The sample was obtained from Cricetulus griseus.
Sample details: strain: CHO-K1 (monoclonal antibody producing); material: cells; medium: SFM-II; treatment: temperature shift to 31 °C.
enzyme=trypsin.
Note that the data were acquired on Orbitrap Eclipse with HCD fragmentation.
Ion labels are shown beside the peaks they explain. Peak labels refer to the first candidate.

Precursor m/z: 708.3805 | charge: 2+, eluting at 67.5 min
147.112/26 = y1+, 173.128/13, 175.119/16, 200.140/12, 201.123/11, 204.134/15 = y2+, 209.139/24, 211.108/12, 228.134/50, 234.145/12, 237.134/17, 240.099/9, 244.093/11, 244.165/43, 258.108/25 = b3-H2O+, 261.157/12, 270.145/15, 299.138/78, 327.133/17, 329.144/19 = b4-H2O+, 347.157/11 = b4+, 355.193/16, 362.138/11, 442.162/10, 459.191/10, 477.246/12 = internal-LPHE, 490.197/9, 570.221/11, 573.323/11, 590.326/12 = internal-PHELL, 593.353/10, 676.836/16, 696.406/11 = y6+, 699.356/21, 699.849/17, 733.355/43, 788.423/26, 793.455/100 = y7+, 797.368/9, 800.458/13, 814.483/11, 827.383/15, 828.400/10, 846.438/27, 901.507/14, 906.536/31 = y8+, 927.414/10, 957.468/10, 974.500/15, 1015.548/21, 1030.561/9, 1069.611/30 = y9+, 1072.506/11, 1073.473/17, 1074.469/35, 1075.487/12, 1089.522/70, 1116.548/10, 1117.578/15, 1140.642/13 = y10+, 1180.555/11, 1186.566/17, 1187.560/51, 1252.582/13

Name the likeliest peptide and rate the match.
1. SSTAYLPHELLGK 99%
Another precursor seems to contribute: YYDQIC(cam)SIEPK, 2+, precursor 708.33. Ions: y2+ 244.165, b2+ 327.133, b3+ 442.162, b4+ 570.221, y5+ 573.323, y6+ 733.355, y7+ 846.438, y8+ 974.500, y9+ 1089.522, y10+ 1252.582